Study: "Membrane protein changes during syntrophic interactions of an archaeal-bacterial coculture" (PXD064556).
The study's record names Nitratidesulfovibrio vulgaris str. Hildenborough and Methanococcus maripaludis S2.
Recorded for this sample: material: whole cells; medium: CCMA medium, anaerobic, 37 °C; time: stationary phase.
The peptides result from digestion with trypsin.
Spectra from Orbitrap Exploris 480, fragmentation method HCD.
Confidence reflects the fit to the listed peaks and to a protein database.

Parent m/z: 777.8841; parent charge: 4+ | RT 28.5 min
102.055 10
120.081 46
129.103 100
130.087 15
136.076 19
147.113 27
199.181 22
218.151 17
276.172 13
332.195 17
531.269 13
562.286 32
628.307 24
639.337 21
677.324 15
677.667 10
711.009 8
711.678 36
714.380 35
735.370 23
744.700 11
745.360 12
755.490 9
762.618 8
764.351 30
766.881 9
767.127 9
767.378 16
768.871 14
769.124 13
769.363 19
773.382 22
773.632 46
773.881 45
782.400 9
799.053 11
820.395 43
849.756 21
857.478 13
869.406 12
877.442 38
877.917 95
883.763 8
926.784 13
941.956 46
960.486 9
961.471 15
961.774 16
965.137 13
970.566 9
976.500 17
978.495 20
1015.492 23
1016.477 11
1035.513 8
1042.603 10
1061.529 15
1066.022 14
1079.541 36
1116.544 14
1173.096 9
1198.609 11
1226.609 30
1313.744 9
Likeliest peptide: LISREDYTTFKDGGFRMDVISDTENAK
Estimated confidence: 99%
Mods: none; Elemental formula: C134H210N36O47S; Precursor mass error: +6.5 ppm; Share of listed intensity explained: 81%; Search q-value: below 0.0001; Taxon: Nitratidesulfovibrio vulgaris; Residues whose order the peaks leave open: L1-D6, G13-D18, S21-D22, T23-E24
Peak labels:
102.055 10 imm(E)
120.081 46 imm(F)
129.103 100 y1-H2O
130.087 15 y1-NH3
136.076 19 imm(Y)
147.113 27 y1
199.181 22 a2
218.151 17 y2
276.172 13 internal FK
332.195 17 y3
531.269 13 b9-H2O²⁺
562.286 32 y5
628.307 24 y17³⁺
639.337 21 unassigned
677.324 15 y18³⁺
677.667 10 unassigned
711.009 8 y19³⁺
711.678 36 b18³⁺
714.380 35 b6
735.370 23 b12²⁺
744.700 11 b19³⁺
745.360 12 unassigned
755.490 9 unassigned
762.618 8 unassigned
764.351 30 y7
766.881 9 unassigned
767.127 9 unassigned
767.378 16 unassigned
768.871 14 unassigned
769.124 13 unassigned
769.363 19 unassigned
773.382 22 prec-H2O⁴⁺
773.632 46 prec-NH3⁴⁺
773.881 45 prec-NH3⁴⁺ M+1
782.400 9 b20³⁺
799.053 11 y21³⁺
820.395 43 y15²⁺
849.756 21 b22³⁺
857.478 13 unassigned
869.406 12 unassigned
877.442 38 b7
877.917 95 y16²⁺
883.763 8 unassigned
926.784 13 unassigned
941.956 46 y17²⁺
960.486 9 b8-H2O
961.471 15 b8-NH3
961.774 16 unassigned
965.137 13 unassigned
970.566 9 unassigned
976.500 17 y9
978.495 20 b8
1015.492 23 y18²⁺
1016.477 11 unassigned
1035.513 8 unassigned
1042.603 10 unassigned
1061.529 15 b9-H2O
1066.022 14 y19²⁺
1079.541 36 b9
1116.544 14 b19²⁺
1173.096 9 b20²⁺
1198.609 11 a10
1226.609 30 b10
1313.744 9 unassigned